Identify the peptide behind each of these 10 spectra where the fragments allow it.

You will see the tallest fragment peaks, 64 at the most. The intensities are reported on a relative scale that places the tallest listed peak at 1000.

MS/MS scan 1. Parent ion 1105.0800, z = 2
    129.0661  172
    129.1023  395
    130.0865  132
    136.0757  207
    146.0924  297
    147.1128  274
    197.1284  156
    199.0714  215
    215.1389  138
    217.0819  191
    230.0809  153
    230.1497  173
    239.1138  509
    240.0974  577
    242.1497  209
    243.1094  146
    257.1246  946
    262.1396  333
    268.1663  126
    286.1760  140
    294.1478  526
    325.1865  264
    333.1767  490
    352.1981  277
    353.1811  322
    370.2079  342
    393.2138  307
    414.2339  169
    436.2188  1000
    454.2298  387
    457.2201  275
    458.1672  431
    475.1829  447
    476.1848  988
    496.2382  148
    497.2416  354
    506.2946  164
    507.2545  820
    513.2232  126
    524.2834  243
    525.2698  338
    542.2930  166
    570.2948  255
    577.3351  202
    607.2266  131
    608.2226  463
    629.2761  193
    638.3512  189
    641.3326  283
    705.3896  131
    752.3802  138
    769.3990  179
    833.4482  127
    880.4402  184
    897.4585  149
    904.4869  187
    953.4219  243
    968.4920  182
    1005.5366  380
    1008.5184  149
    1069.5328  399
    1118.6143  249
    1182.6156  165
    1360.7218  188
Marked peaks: 129.1023 -> y1-H2O | 130.0865 -> y1-NH3 | 136.0757 -> immonium Y | 147.1128 -> y1 | 197.1284 -> internal IT-H2O | 215.1389 -> internal IT | 230.1497 -> y2-CH4SO | 239.1138 -> b2-H2O | 240.0974 -> b2-NH3 | 242.1497 -> internal QI | 243.1094 -> internal QN | 257.1246 -> b2 | 268.1663 -> internal ITA-H2O | 286.1760 -> internal ITA | 294.1478 -> y2 | 352.1981 -> b3-H2O | 353.1811 -> b3-NH3 | 370.2079 -> b3 | 393.2138 -> y3-CH4SO | 414.2339 -> internal QITA | 454.2298 -> b4-NH3 | 506.2946 -> y4-CH4SO | 524.2834 -> b5-H2O | 525.2698 -> b5-NH3 | 542.2930 -> b5 | 570.2948 -> y4 | 577.3351 -> y5-CH4SO | 638.3512 -> b6-NH3 | 641.3326 -> y5 | 705.3896 -> y6-CH4SO | 769.3990 -> y6 | 833.4482 -> y7-CH4SO | 897.4585 -> y7 | 904.4869 -> y8-CH4SO | 968.4920 -> y8 | 1005.5366 -> y9-CH4SO | 1008.5184 -> b9-NH3 | 1069.5328 -> y9 | 1118.6143 -> y10-CH4SO | 1182.6156 -> y10 | 1360.7218 -> y12-CH4SO
Ranking:
  QQITALQNQITAQQALYM[Oxidation]K as its M+2 isotope (confidence 99%)

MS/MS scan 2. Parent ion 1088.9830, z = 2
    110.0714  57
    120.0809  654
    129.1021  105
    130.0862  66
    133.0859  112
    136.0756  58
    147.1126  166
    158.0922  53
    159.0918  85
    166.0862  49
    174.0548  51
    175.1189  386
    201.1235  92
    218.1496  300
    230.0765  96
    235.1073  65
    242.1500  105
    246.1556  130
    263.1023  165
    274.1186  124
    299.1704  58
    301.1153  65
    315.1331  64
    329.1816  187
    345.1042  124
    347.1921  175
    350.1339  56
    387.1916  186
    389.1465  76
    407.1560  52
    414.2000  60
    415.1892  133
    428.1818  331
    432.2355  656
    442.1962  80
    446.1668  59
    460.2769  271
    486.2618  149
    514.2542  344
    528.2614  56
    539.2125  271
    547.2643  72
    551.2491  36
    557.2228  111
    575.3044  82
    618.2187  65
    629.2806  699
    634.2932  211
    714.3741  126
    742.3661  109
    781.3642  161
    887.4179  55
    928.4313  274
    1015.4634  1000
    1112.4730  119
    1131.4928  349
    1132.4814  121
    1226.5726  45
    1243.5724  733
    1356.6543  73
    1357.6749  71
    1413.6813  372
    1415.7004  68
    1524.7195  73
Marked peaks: 120.0809 -> immonium F | 158.0922 -> y1-NH3 | 159.0918 -> immonium W | 175.1189 -> y1 | 230.0765 -> internal DGG | 235.1073 -> internal SF | 246.1556 -> y2 | 263.1023 -> internal FD | 274.1186 -> b3-H2O | 299.1704 -> internal QGL | 301.1153 -> internal GDQ | 345.1042 -> internal DGGD | 350.1339 -> internal SFD | 389.1465 -> b4-H2O | 407.1560 -> b4 | 414.2000 -> internal DQGL | 432.2355 -> y3 | 446.1668 -> b5-H2O | 547.2643 -> y4 | 618.2187 -> b7-H2O | 634.2932 -> y5 | 781.3642 -> y6 | 928.4313 -> y7 | 1015.4634 -> y8 | 1112.4730 -> y9-H2O | 1243.5724 -> y10 | 1356.6543 -> y11 | 1413.6813 -> y12 | 1524.7195 -> y13-NH3
Ranking:
  GSFDGGDQGLLN[Deamidated]SFFSDWAR (confidence 98%)

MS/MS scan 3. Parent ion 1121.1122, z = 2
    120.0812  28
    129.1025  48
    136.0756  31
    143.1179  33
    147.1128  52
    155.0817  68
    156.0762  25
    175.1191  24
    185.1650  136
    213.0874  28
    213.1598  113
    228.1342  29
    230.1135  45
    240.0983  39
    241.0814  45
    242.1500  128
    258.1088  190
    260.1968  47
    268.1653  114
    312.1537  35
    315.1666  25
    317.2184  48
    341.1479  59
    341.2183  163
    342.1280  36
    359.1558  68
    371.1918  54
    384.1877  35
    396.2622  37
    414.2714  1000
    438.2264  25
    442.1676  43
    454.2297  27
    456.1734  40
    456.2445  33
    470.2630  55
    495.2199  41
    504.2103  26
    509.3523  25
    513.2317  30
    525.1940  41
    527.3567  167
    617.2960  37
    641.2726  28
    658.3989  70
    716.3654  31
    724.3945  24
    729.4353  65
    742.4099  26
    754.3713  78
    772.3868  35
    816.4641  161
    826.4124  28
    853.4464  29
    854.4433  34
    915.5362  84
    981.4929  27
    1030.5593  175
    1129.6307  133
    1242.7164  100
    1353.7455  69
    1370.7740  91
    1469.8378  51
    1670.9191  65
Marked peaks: 129.1025 -> y1-H2O | 147.1128 -> y1 | 155.0817 -> internal PG | 185.1650 -> a2 | 213.1598 -> b2 | 228.1342 -> internal GAV | 230.1135 -> internal QE-CO | 240.0983 -> internal QE-H2O | 242.1500 -> internal LQ | 258.1088 -> internal QE | 260.1968 -> y2 | 268.1653 -> internal LPG | 317.2184 -> y3 | 341.1479 -> internal QET-H2O | 341.2183 -> b3 | 359.1558 -> internal QET | 371.1918 -> internal LQE | 396.2622 -> y4-H2O | 414.2714 -> y4 | 470.2630 -> b4 | 527.3567 -> y5 | 658.3989 -> y6 | 729.4353 -> y7
Ranking:
  VLQETGGAVQ[Deamidated]LVDVTAMLPGLK as its M+1 isotope (confidence 85%)
  something unlisted (confidence 15%)

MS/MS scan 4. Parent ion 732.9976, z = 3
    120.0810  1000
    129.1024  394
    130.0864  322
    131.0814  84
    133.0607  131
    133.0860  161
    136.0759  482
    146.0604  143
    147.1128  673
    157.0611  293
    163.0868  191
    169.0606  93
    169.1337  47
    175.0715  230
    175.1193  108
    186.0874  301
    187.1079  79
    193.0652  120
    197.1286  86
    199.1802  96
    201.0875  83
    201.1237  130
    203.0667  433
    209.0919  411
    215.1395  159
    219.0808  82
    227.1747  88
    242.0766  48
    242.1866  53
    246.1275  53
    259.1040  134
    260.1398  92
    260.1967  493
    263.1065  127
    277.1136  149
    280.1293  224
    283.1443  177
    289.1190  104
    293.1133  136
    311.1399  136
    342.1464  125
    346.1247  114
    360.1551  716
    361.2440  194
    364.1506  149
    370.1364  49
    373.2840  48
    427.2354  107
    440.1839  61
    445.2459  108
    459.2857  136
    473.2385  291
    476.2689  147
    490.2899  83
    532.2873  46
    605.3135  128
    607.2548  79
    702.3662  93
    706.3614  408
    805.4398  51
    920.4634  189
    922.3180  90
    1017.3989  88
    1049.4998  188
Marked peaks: 120.0810 -> immonium F | 129.1024 -> y1-H2O | 130.0864 -> y1-NH3 | 136.0759 -> immonium Y | 147.1128 -> y1 | 175.0715 -> a2 | 186.0874 -> internal GQ | 197.1286 -> internal TL-H2O | 199.1802 -> internal LI-CO | 201.1237 -> internal VT | 203.0667 -> b2 | 215.1395 -> internal TL | 227.1747 -> internal LI | 242.0766 -> b3-H2O | 242.1866 -> y2-H2O | 260.1967 -> y2 | 283.1443 -> internal FY-CO | 311.1399 -> internal FY | 346.1247 -> internal TED | 361.2440 -> y3 | 370.1364 -> b4-H2O | 476.2689 -> y4 | 605.3135 -> y5 | 706.3614 -> y6 | 920.4634 -> y8 | 922.3180 -> b8 | 1017.3989 -> b9-H2O | 1049.4998 -> y9
Ranking:
  SDGQFYEALIEDVTEDTLK plus an aluminium ion in place of three protons (+23.958 Da), site not determined (confidence 90%)

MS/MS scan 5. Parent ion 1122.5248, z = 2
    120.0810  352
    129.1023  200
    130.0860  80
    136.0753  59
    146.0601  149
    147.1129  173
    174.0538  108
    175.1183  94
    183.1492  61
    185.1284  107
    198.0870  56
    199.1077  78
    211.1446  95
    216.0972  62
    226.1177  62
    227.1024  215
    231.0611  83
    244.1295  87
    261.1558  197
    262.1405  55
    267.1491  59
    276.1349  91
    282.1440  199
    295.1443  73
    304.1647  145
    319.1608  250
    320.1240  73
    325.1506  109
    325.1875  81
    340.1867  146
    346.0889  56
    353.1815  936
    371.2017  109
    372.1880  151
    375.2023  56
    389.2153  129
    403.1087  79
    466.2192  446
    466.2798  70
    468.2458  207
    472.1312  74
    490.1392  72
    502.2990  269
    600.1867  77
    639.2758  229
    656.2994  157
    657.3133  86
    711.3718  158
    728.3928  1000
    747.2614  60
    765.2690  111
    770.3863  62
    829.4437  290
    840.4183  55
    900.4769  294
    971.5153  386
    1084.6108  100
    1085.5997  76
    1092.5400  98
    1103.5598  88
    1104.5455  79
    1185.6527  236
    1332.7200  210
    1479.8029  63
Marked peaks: 120.0810 -> immonium F | 129.1023 -> y1-H2O | 130.0860 -> y1-NH3 | 147.1129 -> y1 | 185.1284 -> internal LA | 198.0870 -> internal SQ-H2O | 199.1077 -> internal TP | 216.0972 -> internal SQ | 227.1024 -> internal PE | 231.0611 -> b2 | 244.1295 -> y2-NH3 | 261.1558 -> y2 | 267.1491 -> internal FF-CO | 276.1349 -> internal QF | 295.1443 -> internal FF | 340.1867 -> internal PEL | 346.0889 -> b3 | 371.2017 -> y3-H2O | 372.1880 -> y3-NH3 | 389.2153 -> y3 | 403.1087 -> b4 | 468.2458 -> internal PELQ | 472.1312 -> b5-H2O | 490.1392 -> b5 | 502.2990 -> y4 | 600.1867 -> b6-H2O | 711.3718 -> y6-NH3 | 728.3928 -> y6 | 747.2614 -> b7-H2O | 765.2690 -> b7 | 829.4437 -> y7 | 900.4769 -> y8 | 971.5153 -> y9 | 1084.6108 -> y10 | 1185.6527 -> y11 | 1332.7200 -> y12 | 1479.8029 -> y13
Ranking:
  DDN[Deamidated]GSQFFFTLAATPELQNK (confidence 99%)

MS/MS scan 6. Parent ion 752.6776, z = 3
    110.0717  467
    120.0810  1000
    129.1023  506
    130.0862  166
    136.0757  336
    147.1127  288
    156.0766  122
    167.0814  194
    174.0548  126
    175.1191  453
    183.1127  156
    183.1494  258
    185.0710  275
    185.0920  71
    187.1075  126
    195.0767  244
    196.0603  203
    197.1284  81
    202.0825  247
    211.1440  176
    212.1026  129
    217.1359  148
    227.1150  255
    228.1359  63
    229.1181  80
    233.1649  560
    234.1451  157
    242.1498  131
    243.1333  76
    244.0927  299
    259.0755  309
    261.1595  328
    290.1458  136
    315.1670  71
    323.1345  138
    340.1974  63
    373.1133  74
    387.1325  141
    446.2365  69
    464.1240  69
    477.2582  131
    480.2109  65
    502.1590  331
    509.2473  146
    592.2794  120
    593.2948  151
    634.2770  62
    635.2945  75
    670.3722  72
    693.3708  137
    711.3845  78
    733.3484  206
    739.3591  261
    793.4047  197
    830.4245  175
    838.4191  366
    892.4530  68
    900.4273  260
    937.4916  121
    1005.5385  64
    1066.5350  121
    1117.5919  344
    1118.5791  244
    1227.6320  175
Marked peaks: 110.0717 -> immonium H | 120.0810 -> immonium F | 227.1150 -> y2 | 259.0755 -> b2-H2O | 315.1670 -> internal SNL | 340.1974 -> y3 | 387.1325 -> b3-H2O | 477.2582 -> y4 | 502.1590 -> b4-H2O | 592.2794 -> y5 | 739.3591 -> y6 | 838.4191 -> y7 | 937.4916 -> y8 | 1066.5350 -> y9
Ranking:
  EM[Oxidation]QDVESNLQEVVFDHLHA (confidence 90%)

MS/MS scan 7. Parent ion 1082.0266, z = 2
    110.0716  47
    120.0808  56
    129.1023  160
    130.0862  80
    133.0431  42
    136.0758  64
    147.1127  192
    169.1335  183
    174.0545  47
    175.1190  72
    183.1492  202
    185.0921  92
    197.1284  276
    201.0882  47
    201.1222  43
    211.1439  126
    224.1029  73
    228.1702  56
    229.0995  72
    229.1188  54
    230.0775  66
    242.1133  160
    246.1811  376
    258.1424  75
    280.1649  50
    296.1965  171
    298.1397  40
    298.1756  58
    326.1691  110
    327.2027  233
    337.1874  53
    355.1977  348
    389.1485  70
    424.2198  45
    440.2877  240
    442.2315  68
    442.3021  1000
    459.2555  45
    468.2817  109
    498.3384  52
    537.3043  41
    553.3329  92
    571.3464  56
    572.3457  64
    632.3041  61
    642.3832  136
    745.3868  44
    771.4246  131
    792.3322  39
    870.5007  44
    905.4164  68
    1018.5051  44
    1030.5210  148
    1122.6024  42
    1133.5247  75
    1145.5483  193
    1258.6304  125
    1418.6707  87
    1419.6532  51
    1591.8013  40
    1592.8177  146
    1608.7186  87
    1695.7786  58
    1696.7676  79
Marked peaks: 129.1023 -> y1-H2O | 130.0862 -> y1-NH3 | 133.0431 -> immonium C(cam) | 147.1127 -> y1 | 169.1335 -> internal PV-CO | 183.1492 -> a2 | 185.0921 -> internal PS | 197.1284 -> internal PV | 201.0882 -> internal EA | 201.1222 -> internal LS | 211.1439 -> b2 | 224.1029 -> internal PSG-H2O | 228.1702 -> y2-H2O | 229.1188 -> internal ID | 242.1133 -> internal PSG | 246.1811 -> y2 | 258.1424 -> internal SGL | 280.1649 -> b3-H2O | 296.1965 -> internal PVV | 298.1397 -> internal AEP | 298.1756 -> b3 | 326.1691 -> internal EPV | 327.2027 -> a4 | 337.1874 -> b4-H2O | 355.1977 -> b4 | 389.1485 -> internal C[Carbamidomethyl]ID | 440.2877 -> a5 | 442.2315 -> internal PSGLS | 442.3021 -> y4 | 468.2817 -> b5 | 537.3043 -> b6-H2O | 553.3329 -> y5-H2O | 571.3464 -> y5 | 632.3041 -> internal PSGLSW[Trp->Kynurenin] | 642.3832 -> y6 | 745.3868 -> b7 | 771.4246 -> y7 | 870.5007 -> y8 | 905.4164 -> b8 | 1018.5051 -> b9 | 1030.5210 -> y9 | 1133.5247 -> b10 | 1145.5483 -> y10 | 1258.6304 -> y11 | 1418.6707 -> y12 | 1695.7786 -> y14 | 1696.7676 -> y14 iso1
Ranking:
  LPSGLSW[Trp->Kynurenin]C[Carbamidomethyl]IDC[Carbamidomethyl]VEAEPVVK (confidence 90%)

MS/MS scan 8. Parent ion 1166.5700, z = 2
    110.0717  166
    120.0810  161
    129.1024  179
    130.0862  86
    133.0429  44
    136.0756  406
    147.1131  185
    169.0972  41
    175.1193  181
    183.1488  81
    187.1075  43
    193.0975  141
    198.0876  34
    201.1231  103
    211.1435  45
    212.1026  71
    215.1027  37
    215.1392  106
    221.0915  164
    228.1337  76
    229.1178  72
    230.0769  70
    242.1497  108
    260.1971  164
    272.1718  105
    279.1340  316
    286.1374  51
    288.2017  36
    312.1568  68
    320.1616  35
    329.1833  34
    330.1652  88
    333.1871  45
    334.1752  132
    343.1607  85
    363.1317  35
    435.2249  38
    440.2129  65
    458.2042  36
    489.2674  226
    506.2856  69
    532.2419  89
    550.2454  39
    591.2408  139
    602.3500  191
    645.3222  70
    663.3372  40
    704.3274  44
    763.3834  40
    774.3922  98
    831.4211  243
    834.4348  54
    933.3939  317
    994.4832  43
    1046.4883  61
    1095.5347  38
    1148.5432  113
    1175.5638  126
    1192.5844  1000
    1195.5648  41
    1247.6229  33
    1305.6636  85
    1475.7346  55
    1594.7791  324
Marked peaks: 129.1024 -> y1-H2O | 130.0862 -> y1-NH3 | 136.0756 -> immonium Y | 147.1131 -> y1 | 183.1488 -> internal IP-CO | 193.0975 -> a2 | 201.1231 -> internal DL-CO | 211.1435 -> internal IP | 215.1392 -> internal LT | 221.0915 -> b2 | 228.1337 -> internal IN | 229.1178 -> internal DL | 230.0769 -> internal ND | 242.1497 -> internal LQ | 260.1971 -> y2 | 286.1374 -> internal GDI | 312.1568 -> internal LTD-H2O | 329.1833 -> internal LQS | 330.1652 -> internal LTD | 334.1752 -> b3 | 343.1607 -> internal DIN | 363.1317 -> internal QSM[Oxidation] | 435.2249 -> b4 | 489.2674 -> y4 | 532.2419 -> b5-H2O | 550.2454 -> b5 | 591.2408 -> internal PTYGGD | 602.3500 -> y5 | 645.3222 -> b6-H2O | 663.3372 -> b6 | 774.3922 -> y7 | 831.4211 -> y8 | 994.4832 -> y9 | 1095.5347 -> y10 | 1175.5638 -> y11-NH3 | 1192.5844 -> y11 | 1305.6636 -> y12 | 1475.7346 -> y14-CH4SO
Ranking:
  GYLTDLQSM[Oxidation]IPTYGGDINDIK as its M+2 isotope (confidence 99%)

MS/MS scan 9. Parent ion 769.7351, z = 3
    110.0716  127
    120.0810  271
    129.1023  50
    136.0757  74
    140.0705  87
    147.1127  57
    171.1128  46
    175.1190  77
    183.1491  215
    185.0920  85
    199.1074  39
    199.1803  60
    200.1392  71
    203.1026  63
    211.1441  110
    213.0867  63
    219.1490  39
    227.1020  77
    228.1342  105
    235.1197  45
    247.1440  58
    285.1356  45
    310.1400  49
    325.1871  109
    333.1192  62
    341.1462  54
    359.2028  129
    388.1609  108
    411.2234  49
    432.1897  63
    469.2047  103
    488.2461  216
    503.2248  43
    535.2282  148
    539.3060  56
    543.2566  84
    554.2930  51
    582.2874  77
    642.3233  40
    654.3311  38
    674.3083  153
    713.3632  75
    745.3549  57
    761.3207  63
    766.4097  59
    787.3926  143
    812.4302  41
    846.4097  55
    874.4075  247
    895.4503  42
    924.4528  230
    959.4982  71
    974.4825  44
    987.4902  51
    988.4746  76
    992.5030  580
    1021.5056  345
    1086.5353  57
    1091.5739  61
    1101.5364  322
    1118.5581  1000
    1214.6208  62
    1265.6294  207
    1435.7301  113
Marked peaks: 110.0716 -> immonium H | 120.0810 -> immonium F | 175.1190 -> y1 | 199.1803 -> a2 | 539.3060 -> y5 | 654.3311 -> y6 | 1086.5353 -> y10
Ranking:
  ILM[Oxidation]EELSTLATGFEVDGGHLR as its M+3 isotope (confidence 50%)
  something unlisted (confidence 50%)

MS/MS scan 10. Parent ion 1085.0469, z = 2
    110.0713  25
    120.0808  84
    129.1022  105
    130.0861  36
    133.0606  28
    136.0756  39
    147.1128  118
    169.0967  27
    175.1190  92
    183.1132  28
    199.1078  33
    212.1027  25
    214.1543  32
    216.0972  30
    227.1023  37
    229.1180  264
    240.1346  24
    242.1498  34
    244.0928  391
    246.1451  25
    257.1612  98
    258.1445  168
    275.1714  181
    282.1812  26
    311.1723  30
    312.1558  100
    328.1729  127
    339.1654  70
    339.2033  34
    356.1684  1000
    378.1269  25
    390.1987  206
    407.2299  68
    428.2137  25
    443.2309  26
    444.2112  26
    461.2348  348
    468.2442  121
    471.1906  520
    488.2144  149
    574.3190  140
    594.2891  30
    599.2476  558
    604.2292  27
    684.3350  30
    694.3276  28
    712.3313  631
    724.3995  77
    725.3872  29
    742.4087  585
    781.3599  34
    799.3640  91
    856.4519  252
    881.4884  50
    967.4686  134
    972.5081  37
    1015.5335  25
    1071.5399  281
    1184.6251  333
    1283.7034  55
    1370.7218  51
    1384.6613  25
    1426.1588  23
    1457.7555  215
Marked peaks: 129.1022 -> y1-H2O | 130.0861 -> y1-NH3 | 147.1128 -> y1 | 169.0967 -> internal PA | 212.1027 -> internal NP | 214.1543 -> internal QI-CO | 216.0972 -> internal SQ | 229.1180 -> internal LD | 242.1498 -> internal QI | 244.0928 -> internal DQ | 257.1612 -> y2-H2O | 258.1445 -> y2-NH3 | 275.1714 -> y2 | 282.1812 -> internal PAL | 390.1987 -> y3 | 428.2137 -> internal LADQ | 444.2112 -> y4-NH3 | 461.2348 -> y4 | 468.2442 -> internal PALAD | 471.1906 -> b4 | 574.3190 -> y5 | 599.2476 -> b5 | 684.3350 -> a6 | 694.3276 -> b6-H2O | 712.3313 -> b6 | 724.3995 -> y7-H2O | 725.3872 -> y7-NH3 | 742.4087 -> y7 | 781.3599 -> b7-H2O | 799.3640 -> b7 | 856.4519 -> y8 | 1071.5399 -> y10 | 1184.6251 -> y11 | 1283.7034 -> y12 | 1370.7218 -> y13 | 1457.7555 -> y14
Ranking:
  C[Pyro-carbamidomethyl]VLDQISSVLSQNPALADQK (confidence 70%)
  something unlisted (confidence 30%)

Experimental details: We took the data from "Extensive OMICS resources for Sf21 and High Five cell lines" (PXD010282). The study's record names Spodoptera frugiperda and Trichoplusia ni. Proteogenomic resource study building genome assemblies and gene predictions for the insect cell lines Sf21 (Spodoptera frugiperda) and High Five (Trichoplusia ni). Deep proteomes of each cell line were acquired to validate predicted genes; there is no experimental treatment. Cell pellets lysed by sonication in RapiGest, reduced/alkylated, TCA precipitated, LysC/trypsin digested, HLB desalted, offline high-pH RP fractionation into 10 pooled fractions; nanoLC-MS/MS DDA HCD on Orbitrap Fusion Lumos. Proteolysis was carried out with trypsin. Peaks come from MaxQuant's processed lists, in which most multiply charged fragments are given as 1+.